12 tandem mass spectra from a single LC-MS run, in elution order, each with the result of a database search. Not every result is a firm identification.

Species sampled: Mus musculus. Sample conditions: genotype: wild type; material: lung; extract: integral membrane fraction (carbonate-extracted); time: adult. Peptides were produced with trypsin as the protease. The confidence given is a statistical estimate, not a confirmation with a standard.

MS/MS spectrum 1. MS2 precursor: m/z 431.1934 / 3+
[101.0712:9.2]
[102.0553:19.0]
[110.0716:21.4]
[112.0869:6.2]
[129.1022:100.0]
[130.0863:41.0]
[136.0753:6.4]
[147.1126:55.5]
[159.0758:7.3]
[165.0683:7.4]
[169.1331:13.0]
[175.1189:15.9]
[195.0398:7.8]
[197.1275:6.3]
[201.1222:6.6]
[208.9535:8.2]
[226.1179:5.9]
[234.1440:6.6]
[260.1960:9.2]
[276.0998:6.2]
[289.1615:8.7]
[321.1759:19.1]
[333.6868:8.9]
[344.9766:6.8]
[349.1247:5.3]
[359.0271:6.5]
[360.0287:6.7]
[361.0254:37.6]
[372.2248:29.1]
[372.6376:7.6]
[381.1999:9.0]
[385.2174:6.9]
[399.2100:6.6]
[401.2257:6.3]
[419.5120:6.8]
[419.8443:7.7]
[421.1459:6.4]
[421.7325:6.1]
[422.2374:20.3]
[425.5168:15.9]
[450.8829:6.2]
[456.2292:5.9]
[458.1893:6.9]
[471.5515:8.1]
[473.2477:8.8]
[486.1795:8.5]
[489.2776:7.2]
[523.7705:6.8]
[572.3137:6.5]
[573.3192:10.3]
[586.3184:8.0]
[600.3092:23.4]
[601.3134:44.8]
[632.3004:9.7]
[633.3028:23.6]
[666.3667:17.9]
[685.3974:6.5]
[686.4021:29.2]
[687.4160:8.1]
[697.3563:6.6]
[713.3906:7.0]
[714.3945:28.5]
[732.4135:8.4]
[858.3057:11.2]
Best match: N(-nh3)NHHEENISSK
Confidence: 35%
Runners-up: NN(-nh3)HHEENISSK - 35%; anything else - 30%
Localization is not certain.
Peaks accounted for for the first candidate: 147.1126 -> y1, 234.1440 -> y2, 321.1759 -> y3, 349.1247 -> b3, 486.1795 -> b4, 372.6376 -> b6 2+, 858.3057 -> b7, 129.1022 -> y1-H2O, 130.0863 -> y1-NH3, 195.0398 -> b2-NH3, 421.1459 -> b7-NH3 2+, 458.1893 -> a4, 425.5168 -> precursor-NH3 3+, 102.0553 -> Imm-E, 110.0716 -> Imm-H

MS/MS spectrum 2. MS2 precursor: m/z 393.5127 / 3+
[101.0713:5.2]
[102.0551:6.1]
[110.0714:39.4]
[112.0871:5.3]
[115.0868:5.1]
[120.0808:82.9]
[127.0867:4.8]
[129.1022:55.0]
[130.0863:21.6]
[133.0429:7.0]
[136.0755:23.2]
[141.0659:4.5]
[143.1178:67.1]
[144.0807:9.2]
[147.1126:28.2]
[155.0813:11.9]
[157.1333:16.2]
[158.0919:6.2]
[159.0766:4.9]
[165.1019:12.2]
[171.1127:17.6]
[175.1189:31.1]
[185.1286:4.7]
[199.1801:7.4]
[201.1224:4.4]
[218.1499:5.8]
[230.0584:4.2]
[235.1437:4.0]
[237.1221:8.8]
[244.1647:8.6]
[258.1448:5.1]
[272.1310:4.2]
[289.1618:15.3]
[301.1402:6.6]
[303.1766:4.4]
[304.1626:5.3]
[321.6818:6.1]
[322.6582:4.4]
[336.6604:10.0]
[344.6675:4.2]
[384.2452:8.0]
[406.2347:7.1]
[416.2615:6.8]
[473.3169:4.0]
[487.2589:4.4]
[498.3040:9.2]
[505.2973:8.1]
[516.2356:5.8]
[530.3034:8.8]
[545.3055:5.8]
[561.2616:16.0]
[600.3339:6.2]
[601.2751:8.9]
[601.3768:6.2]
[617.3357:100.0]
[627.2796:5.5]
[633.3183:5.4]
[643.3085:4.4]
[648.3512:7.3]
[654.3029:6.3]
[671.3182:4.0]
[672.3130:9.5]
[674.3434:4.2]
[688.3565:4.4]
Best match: FC(cam)N(deam)NHVSTAK
Confidence: 45%
Runners-up: FC(cam)NN(deam)HVSTAK - 40%; anything else - 15%
Localization is not certain.
From protein: Phospholipid-transporting ATPase IA (Atp8a1, P70704)
Protein positions: 49-58
Peaks accounted for for the first candidate: 147.1126 -> y1, 218.1499 -> y2, 505.2973 -> y5, 321.6818 -> y6 2+, 516.2356 -> y9 2+, 129.1022 -> y1-H2O, 130.0863 -> y1-NH3, 201.1224 -> y2-NH3, 110.0714 -> Imm-H, 120.0808 -> Imm-F, 133.0429 -> Imm-C(cam)

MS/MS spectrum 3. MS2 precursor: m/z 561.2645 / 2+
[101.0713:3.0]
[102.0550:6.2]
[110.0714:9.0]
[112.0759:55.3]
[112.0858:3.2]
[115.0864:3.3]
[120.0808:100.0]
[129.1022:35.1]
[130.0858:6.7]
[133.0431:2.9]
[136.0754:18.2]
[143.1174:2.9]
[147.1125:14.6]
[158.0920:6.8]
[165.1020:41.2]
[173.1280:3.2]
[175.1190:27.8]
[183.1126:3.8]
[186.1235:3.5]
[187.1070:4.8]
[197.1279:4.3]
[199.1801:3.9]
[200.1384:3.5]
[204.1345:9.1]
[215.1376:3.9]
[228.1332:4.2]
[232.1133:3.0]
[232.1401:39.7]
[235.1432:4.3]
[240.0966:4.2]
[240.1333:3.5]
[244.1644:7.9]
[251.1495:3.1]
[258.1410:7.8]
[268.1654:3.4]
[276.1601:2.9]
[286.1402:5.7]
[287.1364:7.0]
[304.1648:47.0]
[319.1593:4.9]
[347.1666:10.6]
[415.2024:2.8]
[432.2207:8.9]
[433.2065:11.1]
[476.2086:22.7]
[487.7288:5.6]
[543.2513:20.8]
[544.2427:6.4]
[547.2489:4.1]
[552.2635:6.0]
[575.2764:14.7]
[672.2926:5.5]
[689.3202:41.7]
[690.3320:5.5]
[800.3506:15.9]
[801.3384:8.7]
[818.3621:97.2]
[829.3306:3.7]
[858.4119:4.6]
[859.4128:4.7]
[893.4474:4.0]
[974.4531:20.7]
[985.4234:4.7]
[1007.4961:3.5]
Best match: FK(fo)ENVEDGR
Confidence: 90%
Runners-up: none close
Modifications: formylation on K2
Monoisotopic mass: 1120.5149 Da
Precursor error: -0.4 ppm
From protein: Dimethylaniline monooxygenase [N-oxide-forming] 2 (Fmo2, Q8K2I3)
Protein positions: 43-51
Residues the ladder does not order: none
Peaks accounted for: 175.1190 -> y1, 232.1401 -> y2, 347.1666 -> y3, 476.2086 -> y4, 575.2764 -> y5, 689.3202 -> y6, 818.3621 -> y7, 974.4531 -> y8, 487.7288 -> y8 2+, 304.1648 -> b2, 433.2065 -> b3, 547.2489 -> b4, 158.0920 -> y1-NH3, 672.2926 -> y6-NH3, 800.3506 -> y7-H2O, 801.3384 -> y7-NH3, 287.1364 -> b2-NH3, 552.2635 -> precursor-H2O 2+, 286.1402 -> internal K(fo)E, 102.0550 -> Imm-E, 112.0858 -> Imm-R-NH3, 120.0808 -> Imm-F

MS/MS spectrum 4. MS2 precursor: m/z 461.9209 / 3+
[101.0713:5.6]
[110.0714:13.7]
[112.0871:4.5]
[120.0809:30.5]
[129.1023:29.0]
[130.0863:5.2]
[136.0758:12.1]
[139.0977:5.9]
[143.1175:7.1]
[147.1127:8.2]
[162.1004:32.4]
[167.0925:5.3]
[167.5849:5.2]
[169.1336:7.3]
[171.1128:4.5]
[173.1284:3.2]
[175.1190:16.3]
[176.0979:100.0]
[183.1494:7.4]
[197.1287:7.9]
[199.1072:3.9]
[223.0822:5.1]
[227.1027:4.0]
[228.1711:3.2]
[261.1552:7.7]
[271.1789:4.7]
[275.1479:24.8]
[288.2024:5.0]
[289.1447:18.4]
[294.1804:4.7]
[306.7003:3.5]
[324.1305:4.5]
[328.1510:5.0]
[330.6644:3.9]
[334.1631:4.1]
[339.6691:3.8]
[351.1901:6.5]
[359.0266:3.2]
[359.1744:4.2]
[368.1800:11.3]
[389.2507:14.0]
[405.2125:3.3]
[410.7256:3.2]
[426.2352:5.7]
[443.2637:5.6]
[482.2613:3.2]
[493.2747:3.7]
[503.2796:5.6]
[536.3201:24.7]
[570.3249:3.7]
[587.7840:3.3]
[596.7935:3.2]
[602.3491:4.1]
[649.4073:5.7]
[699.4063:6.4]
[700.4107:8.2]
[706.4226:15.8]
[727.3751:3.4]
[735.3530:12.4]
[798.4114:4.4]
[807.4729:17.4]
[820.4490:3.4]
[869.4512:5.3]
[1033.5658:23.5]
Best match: (cam)-RHPETGLFTLR
Confidence: 65%
Runners-up: RH(cam)PETGLFTLR - 10%; anything else - 25%
Localization is not certain.
Peaks accounted for for the first candidate: 175.1190 -> y1, 288.2024 -> y2, 389.2507 -> y3, 536.3201 -> y4, 649.4073 -> y5, 706.4226 -> y6, 807.4729 -> y7, 1033.5658 -> y9, 351.1901 -> b2, 176.0979 -> b2 2+, 289.1447 -> b4 2+, 339.6691 -> b5 2+, 735.3530 -> b6, 368.1800 -> b6 2+, 271.1789 -> y2-NH3, 334.1631 -> b2-NH3, 167.0925 -> b2-H2O 2+, 167.5849 -> b2-NH3 2+, 330.6644 -> b5-H2O 2+, 359.1744 -> b6-H2O 2+, 143.1175 -> internal GL-CO, 171.1128 -> internal GL, 199.1072 -> internal PE-CO, 227.1027 -> internal PE, 328.1510 -> internal PET, 110.0714 -> Imm-H, 112.0871 -> Imm-R-NH3, 120.0809 -> Imm-F

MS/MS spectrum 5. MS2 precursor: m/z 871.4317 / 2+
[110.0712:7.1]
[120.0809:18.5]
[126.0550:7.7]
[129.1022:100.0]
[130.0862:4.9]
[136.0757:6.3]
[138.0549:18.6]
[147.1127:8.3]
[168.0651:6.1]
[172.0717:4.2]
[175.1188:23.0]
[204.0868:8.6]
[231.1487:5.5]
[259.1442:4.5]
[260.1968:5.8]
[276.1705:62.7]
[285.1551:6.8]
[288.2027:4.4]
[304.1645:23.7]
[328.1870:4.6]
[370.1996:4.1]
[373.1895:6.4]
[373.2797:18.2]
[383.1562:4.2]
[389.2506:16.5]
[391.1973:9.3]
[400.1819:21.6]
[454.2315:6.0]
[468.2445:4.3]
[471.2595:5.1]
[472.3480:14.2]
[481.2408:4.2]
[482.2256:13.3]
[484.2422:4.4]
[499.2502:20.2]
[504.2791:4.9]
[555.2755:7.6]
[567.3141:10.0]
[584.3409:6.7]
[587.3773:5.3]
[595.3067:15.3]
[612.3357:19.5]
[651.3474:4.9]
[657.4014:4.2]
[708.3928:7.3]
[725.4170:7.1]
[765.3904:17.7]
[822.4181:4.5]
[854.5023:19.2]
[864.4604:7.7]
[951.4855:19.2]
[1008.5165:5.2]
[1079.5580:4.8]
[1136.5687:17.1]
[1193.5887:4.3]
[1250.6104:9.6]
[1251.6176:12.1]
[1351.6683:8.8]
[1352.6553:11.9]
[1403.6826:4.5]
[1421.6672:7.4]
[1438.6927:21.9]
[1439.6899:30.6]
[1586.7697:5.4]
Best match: (cam)-VFSTNGQSVNFDTIR
Confidence: 65%
Runners-up: anything else - 35%
Peaks accounted for: 175.1188 -> y1, 288.2027 -> y2, 389.2506 -> y3, 504.2791 -> y4, 651.3474 -> y5, 765.3904 -> y6, 864.4604 -> y7, 951.4855 -> y8, 1079.5580 -> y9, 1136.5687 -> y10, 1250.6104 -> y11, 1351.6683 -> y12, 1438.6927 -> y13, 304.1645 -> b2, 391.1973 -> b3, 1421.6672 -> y13-NH3, 373.1895 -> b3-H2O, 129.1022 -> a1, 276.1705 -> a2, 172.0717 -> internal NG, 120.0809 -> Imm-F, 1251.6176 -> y11 M+1, 1439.6899 -> y13 M+1

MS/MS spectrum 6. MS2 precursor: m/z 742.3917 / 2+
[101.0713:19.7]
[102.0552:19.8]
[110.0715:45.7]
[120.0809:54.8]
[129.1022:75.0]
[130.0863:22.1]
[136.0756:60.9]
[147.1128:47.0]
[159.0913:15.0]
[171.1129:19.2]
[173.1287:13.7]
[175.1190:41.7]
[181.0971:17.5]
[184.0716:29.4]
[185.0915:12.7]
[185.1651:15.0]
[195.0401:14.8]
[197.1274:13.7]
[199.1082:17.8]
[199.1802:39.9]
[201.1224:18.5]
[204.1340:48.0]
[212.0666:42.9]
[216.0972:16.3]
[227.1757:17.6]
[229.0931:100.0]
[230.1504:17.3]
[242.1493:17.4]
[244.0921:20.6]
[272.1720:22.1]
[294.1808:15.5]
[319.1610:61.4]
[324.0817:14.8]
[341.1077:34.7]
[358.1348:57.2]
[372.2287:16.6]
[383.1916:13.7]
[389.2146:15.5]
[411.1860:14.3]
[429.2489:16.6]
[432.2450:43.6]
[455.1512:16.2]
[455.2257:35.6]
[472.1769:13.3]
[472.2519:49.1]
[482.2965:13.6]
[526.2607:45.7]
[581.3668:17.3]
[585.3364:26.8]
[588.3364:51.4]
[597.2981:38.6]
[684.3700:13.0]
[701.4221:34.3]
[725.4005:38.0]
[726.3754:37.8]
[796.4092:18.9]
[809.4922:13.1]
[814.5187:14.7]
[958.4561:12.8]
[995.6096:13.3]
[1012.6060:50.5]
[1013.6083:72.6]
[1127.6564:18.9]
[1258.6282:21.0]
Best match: NNENPTLLGVLN(deam)GK
Confidence: 99%
Runners-up: none close
Modifications: deamidation on N12
Monoisotopic mass: 1482.7678 Da
Precursor error: +0.7 ppm
From protein: 1-acyl-sn-glycerol-3-phosphate acyltransferase delta (Agpat4, Q8K4X7)
Protein positions: 234-247
Residues the ladder does not order: P5-L7, G9-V10
Peaks accounted for: 147.1128 -> y1, 204.1340 -> y2, 319.1610 -> y3, 432.2450 -> y4, 588.3364 -> y6, 701.4221 -> y7, 1012.6060 -> y10, 229.0931 -> b2, 358.1348 -> b3, 472.1769 -> b4, 129.1022 -> y1-H2O, 130.0863 -> y1-NH3, 212.0666 -> b2-NH3, 341.1077 -> b3-NH3, 455.1512 -> b4-NH3, 482.2965 -> internal PTLLG, 581.3668 -> internal PTLLGV, 102.0552 -> Imm-E

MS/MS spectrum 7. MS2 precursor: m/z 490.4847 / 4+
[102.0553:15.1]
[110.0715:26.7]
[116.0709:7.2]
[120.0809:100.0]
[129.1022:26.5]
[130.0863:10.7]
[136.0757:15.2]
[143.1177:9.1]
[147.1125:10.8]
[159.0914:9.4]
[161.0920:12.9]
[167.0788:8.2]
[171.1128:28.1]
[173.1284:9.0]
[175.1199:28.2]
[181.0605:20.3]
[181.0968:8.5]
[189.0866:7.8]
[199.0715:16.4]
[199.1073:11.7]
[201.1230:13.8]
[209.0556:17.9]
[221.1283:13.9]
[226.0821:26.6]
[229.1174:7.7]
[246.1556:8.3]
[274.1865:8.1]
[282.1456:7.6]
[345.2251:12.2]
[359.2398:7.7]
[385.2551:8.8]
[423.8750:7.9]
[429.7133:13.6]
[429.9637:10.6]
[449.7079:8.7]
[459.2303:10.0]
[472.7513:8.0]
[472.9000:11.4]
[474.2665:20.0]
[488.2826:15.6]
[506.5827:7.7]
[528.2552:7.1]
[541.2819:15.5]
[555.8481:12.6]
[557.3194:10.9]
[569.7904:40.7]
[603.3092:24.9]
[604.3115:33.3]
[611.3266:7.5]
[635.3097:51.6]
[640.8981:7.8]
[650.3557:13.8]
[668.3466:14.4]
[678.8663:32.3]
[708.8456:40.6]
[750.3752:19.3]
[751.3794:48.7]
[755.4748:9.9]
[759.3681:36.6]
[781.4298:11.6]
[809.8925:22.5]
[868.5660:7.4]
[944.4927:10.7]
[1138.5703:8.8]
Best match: ENPTTFMGHYLH(cam)EVAR
Confidence: 75%
Runners-up: anything else - 25%
Peaks accounted for: 175.1199 -> y1, 246.1556 -> y2, 345.2251 -> y3, 474.2665 -> y4, 668.3466 -> y5, 781.4298 -> y6, 944.4927 -> y7, 472.7513 -> y7 2+, 541.2819 -> y8 2+, 1138.5703 -> y9, 569.7904 -> y9 2+, 635.3097 -> y10 2+, 423.8750 -> y10 3+, 708.8456 -> y11 2+, 472.9000 -> y11 3+, 759.3681 -> y12 2+, 506.5827 -> y12 3+, 809.8925 -> y13 2+, 429.7133 -> y14 4+, 226.0821 -> b2-H2O, 102.0553 -> a1, 143.1177 -> internal VA-CO, 171.1128 -> internal VA, 181.0968 -> internal PT-H2O, 199.1073 -> internal PT, 201.1230 -> internal EV-CO, 229.1174 -> internal EV, 110.0715 -> Imm-H, 120.0809 -> Imm-F, 136.0757 -> Imm-Y, 429.9637 -> y14 4+ M+1

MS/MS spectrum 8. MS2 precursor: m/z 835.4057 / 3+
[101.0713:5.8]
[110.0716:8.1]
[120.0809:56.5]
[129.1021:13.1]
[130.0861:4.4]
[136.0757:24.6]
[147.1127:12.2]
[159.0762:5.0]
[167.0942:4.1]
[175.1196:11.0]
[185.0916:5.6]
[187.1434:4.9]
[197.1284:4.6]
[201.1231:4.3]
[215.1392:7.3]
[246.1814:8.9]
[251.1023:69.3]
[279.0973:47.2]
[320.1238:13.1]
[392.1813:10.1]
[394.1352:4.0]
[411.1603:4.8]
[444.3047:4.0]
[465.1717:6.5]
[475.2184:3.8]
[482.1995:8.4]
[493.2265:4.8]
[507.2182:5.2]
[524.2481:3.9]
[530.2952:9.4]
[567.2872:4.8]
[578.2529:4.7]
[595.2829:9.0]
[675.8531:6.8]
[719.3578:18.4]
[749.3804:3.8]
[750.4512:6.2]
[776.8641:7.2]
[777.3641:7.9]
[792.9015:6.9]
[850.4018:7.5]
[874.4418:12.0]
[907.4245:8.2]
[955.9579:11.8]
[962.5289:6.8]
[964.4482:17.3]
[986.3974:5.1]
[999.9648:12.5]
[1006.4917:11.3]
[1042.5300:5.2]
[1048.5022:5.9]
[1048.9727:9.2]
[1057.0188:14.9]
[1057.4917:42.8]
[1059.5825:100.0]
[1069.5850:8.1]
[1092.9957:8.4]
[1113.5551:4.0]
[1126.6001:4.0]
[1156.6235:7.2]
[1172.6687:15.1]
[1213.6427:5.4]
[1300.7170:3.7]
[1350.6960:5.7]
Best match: DYLTTYYSFHSGPVAEQE(cam)IVK
Confidence: 25%
Runners-up: DYLTTYYSFHSGPVAE(cam)QEIVK - 25%; DYLTTYYSFH(cam)SGPVAEQEIVK - 10%; anything else - 40%
Localization is not certain.
Peaks accounted for for the first candidate: 147.1127 -> y1, 246.1814 -> y2, 1069.5850 -> y9, 1126.6001 -> y10, 1213.6427 -> y11, 1350.6960 -> y12, 675.8531 -> y12 2+, 749.3804 -> y13 2+, 792.9015 -> y14 2+, 874.4418 -> y15 2+, 955.9579 -> y16 2+, 1006.4917 -> y17 2+, 1057.0188 -> y18 2+, 1113.5551 -> y19 2+, 279.0973 -> b2, 392.1813 -> b3, 493.2265 -> b4, 129.1021 -> y1-H2O, 130.0861 -> y1-NH3, 1048.5022 -> y18-NH3 2+, 475.2184 -> b4-H2O, 251.1023 -> a2, 187.1434 -> internal LT-CO, 197.1284 -> internal PV, 215.1392 -> internal LT, 101.0713 -> Imm-Q, 110.0716 -> Imm-H, 120.0809 -> Imm-F, 136.0757 -> Imm-Y

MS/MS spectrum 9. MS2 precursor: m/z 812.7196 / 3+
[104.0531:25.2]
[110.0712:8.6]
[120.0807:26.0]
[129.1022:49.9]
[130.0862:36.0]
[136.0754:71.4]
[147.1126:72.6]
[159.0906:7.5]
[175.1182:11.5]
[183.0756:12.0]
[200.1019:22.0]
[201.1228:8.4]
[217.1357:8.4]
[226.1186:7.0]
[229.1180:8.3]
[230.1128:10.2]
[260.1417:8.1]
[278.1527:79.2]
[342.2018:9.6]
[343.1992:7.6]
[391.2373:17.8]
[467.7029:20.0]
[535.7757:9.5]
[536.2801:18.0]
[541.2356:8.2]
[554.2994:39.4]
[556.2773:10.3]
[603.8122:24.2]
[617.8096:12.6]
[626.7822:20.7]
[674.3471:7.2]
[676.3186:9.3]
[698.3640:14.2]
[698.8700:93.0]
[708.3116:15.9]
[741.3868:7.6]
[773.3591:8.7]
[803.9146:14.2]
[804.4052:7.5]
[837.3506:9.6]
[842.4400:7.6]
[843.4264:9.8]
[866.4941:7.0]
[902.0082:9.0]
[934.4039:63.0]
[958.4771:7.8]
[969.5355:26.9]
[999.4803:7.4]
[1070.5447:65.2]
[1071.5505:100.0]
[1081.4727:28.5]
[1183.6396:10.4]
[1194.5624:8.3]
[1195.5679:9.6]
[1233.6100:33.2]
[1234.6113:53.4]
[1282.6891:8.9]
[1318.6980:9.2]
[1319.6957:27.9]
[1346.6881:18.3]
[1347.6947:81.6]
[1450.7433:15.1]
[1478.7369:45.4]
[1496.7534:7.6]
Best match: AQSN(deam)GKWPQIMIFPEGTC(cam)TNR
Confidence: 85%
Runners-up: anything else - 15%
Modifications: deamidation on N4 and carbamidomethylation on C18
Monoisotopic mass: 2435.1362 Da
Precursor error: +0.3 ppm
From protein: Lysophosphatidylcholine acyltransferase 1 (Lpcat1, Q3TFD2)
Protein positions: 194-214
Residues the ladder does not order: A1-Q2, S3-W7, P8-I10, G16-N20
Peaks accounted for: 175.1182 -> y1, 708.3116 -> y6, 837.3506 -> y7, 934.4039 -> y8, 467.7029 -> y8 2+, 1081.4727 -> y9, 541.2356 -> y9 2+, 1194.5624 -> y10, 200.1019 -> b2, 773.3591 -> b7, 556.2773 -> b10 2+, 183.0756 -> b2-NH3, 104.0531 -> Imm-M, 120.0807 -> Imm-F, 159.0906 -> Imm-W, 1195.5679 -> y10 M+1

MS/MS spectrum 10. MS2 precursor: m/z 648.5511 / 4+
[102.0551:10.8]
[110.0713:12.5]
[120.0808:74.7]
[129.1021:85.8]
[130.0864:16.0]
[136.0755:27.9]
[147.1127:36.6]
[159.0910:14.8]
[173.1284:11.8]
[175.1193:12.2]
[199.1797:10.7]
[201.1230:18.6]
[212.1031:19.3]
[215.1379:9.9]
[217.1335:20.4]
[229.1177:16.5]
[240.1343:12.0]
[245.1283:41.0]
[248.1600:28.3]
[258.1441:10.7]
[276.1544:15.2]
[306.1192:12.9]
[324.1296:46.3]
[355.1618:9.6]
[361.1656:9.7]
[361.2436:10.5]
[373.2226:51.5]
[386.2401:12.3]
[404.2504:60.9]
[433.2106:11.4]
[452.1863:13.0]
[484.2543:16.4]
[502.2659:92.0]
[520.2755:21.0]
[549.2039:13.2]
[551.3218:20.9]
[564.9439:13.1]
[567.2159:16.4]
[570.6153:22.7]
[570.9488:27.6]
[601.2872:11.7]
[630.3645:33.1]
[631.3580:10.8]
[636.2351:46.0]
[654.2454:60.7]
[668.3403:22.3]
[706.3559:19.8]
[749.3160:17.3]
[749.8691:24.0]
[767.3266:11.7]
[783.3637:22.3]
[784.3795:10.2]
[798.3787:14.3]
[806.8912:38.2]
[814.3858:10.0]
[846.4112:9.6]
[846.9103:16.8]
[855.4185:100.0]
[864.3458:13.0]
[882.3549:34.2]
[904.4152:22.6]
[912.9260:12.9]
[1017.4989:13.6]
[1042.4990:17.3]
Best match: (cam)-EHQDSLDPNSPRDFIDC(cam)FLTK
Confidence: 35%
Runners-up: EH(cam)QDSLDPNSPRDFIDC(cam)FLTK - 30%; E(cam)HQDSLDPNSPRDFIDC(cam)FLTK - 5%; anything else - 30%
Localization is not certain.
Peaks accounted for for the first candidate: 147.1127 -> y1, 248.1600 -> y2, 361.2436 -> y3, 668.3403 -> y5, 783.3637 -> y6, 706.3559 -> y11 2+, 749.8691 -> y12 2+, 806.8912 -> y13 2+, 855.4185 -> y14 2+, 570.6153 -> y14 3+, 912.9260 -> y15 2+, 324.1296 -> b2, 452.1863 -> b3, 567.2159 -> b4, 654.2454 -> b5, 767.3266 -> b6, 882.3549 -> b7, 129.1021 -> y1-H2O, 130.0864 -> y1-NH3, 798.3787 -> y13-NH3 2+, 846.4112 -> y14-H2O 2+, 846.9103 -> y14-NH3 2+, 904.4152 -> y15-NH3 2+, 306.1192 -> b2-H2O, 549.2039 -> b4-H2O, 636.2351 -> b5-H2O, 749.3160 -> b6-H2O, 864.3458 -> b7-H2O, 173.1284 -> internal SL-CO, 201.1230 -> internal SL, 212.1031 -> internal PN, 215.1379 -> internal LT, 229.1177 -> internal LD, 102.0551 -> Imm-E, 110.0713 -> Imm-H, 120.0808 -> Imm-F, 570.9488 -> y14 3+ M+1

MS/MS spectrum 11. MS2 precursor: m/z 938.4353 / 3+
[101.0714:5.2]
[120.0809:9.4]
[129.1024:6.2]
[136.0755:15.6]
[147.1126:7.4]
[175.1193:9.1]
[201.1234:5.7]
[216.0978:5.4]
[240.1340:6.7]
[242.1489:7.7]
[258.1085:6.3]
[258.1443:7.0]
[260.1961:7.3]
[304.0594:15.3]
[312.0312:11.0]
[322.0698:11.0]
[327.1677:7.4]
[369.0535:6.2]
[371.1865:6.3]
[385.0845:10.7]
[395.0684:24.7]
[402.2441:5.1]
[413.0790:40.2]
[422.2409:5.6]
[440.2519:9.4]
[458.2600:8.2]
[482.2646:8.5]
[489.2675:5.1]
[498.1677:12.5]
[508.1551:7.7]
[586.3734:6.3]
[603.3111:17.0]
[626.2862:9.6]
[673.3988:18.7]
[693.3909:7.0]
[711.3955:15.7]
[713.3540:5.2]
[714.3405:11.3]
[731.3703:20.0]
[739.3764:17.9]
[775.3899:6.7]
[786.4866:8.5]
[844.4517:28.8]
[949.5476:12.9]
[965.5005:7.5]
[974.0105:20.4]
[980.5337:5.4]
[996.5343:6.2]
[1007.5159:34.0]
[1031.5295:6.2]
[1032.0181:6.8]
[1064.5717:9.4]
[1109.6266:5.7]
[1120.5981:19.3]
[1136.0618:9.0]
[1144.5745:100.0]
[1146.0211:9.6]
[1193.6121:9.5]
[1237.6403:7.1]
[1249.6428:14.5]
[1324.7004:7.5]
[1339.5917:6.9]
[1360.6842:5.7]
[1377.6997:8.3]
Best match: C(triox)C(cam)TLPEDQRLPC(cam)VEDYLSAILNR
Confidence: 90%
Runners-up: none close
Modifications: trioxidation on C1, carbamidomethylation on C2 and carbamidomethylation on C12
Monoisotopic mass: 2812.2830 Da
Precursor error: +0.4 ppm
From protein: Albumin (Alb, P07724)
Protein positions: 461-483
Residues the ladder does not order: C1-C2, P5-E6, Q8-L10, P11-V13, A19-I20, L21-N22
Peaks accounted for: 175.1193 -> y1, 402.2441 -> y3, 586.3734 -> y5, 673.3988 -> y6, 786.4866 -> y7, 949.5476 -> y8, 1064.5717 -> y9, 1193.6121 -> y10, 775.3899 -> y13 2+, 974.0105 -> y16 2+, 1031.5295 -> y17 2+, 1144.5745 -> y19 2+, 312.0312 -> b2, 413.0790 -> b3, 965.5005 -> y16-NH3 2+, 1136.0618 -> y19-NH3 2+, 395.0684 -> b3-H2O, 508.1551 -> b4-H2O, 385.0845 -> a3, 201.1234 -> internal LS, 626.2862 -> internal PEDQR, 739.3764 -> internal PEDQRL, 101.0714 -> Imm-Q, 136.0755 -> Imm-Y

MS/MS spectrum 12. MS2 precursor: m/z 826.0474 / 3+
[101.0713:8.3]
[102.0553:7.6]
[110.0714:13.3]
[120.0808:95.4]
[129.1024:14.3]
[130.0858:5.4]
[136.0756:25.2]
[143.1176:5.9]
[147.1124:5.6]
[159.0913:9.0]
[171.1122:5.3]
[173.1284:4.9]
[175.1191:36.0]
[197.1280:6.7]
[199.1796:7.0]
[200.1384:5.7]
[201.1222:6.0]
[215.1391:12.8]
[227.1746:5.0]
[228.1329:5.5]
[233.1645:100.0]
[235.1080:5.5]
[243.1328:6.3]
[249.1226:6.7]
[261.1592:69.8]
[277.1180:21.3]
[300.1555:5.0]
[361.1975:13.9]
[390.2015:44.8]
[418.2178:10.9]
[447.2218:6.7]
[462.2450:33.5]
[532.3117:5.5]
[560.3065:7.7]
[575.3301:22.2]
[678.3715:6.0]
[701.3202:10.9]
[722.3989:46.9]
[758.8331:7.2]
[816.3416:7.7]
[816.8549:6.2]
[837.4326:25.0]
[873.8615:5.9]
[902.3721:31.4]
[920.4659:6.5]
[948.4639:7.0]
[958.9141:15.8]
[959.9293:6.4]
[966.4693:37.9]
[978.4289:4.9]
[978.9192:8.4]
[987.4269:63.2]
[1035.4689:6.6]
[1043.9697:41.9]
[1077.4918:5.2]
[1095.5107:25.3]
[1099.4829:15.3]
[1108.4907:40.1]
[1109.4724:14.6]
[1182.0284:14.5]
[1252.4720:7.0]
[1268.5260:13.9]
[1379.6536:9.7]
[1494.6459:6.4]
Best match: IFELGLGDDDGNLEEDFITWR plus a sodium ion in place of a proton (+21.982 Da), site not determined
Confidence: 90%
Runners-up: none close
From protein: NADPH--cytochrome P450 reductase (Por, P37040)
Protein positions: 200-220
Peaks accounted for: 175.1191 -> y1, 361.1975 -> y2, 462.2450 -> y3, 575.3301 -> y4, 722.3989 -> y5, 837.4326 -> y6, 966.4693 -> y7, 1095.5107 -> y8, 1379.6536 -> y11, 758.8331 -> y12 2+, 816.3416 -> y13 2+, 873.8615 -> y14 2+, 902.3721 -> y15 2+, 958.9141 -> y16 2+, 987.4269 -> y17 2+, 1043.9697 -> y18 2+, 1108.4907 -> y19 2+, 1182.0284 -> y20 2+, 261.1592 -> b2, 390.2015 -> b3, 560.3065 -> b5, 1268.5260 -> b12, 948.4639 -> y7-H2O, 1077.4918 -> y8-H2O, 978.4289 -> y17-H2O 2+, 978.9192 -> y17-NH3 2+, 1099.4829 -> y19-H2O 2+, 233.1645 -> a2, 532.3117 -> a5, 143.1176 -> internal LG-CO, 171.1122 -> internal LG, 197.1280 -> internal IT-H2O, 200.1384 -> internal NL-CO, 215.1391 -> internal IT, 228.1329 -> internal NL, 243.1328 -> internal EL, 249.1226 -> internal FE-CO, 277.1180 -> internal FE, 300.1555 -> internal ELG, 447.2218 -> internal FELG, 102.0553 -> Imm-E, 120.0808 -> Imm-F, 159.0913 -> Imm-W